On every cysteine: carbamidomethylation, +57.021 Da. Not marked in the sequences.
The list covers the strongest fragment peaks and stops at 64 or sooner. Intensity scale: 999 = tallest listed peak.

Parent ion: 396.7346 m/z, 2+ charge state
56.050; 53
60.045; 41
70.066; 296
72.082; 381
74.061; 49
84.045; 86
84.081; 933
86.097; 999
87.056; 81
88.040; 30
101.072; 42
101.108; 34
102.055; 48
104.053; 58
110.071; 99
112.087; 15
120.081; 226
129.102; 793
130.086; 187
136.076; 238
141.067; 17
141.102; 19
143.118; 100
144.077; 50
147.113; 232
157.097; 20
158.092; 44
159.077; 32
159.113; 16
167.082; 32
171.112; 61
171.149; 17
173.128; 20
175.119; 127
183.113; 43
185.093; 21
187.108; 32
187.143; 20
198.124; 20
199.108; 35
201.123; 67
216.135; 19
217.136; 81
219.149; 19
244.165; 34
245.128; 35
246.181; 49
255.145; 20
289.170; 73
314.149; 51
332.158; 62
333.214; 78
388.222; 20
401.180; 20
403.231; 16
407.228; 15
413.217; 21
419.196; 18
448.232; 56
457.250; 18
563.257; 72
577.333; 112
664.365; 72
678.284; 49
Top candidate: KSPFSVK
Confidence in the match: 95%
Also possible: none found
Intensity explained: 55%
Bond coverage: 5 of 6
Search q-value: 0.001
Neutral mass: 791.455 Da
Order not shown by the fragments: P3-F4
Peak identities: 60.045 S immonium; 70.066 P immonium; 72.082 V immonium; 84.081 K-17 immonium; 101.108 a1; 120.081 F immonium; 129.102 y1-18; 130.086 y1-17; 147.113 y1; 198.124 b2-18; 199.108 b2-17; 216.135 b2; 246.181 y2; 289.170 y5^2+; 314.149 int SPF-18; 332.158 int SPF; 333.214 y3; 388.222 prec-17^2+; 577.333 y5; 664.365 y6

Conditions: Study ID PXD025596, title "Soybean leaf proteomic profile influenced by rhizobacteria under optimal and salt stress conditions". Sample species: Glycine max. Sample details: material: leaf; setting: growth chamber, vermiculite; time: 28 days after planting. Protease: trypsin. Spectrometer: Q Exactive HF.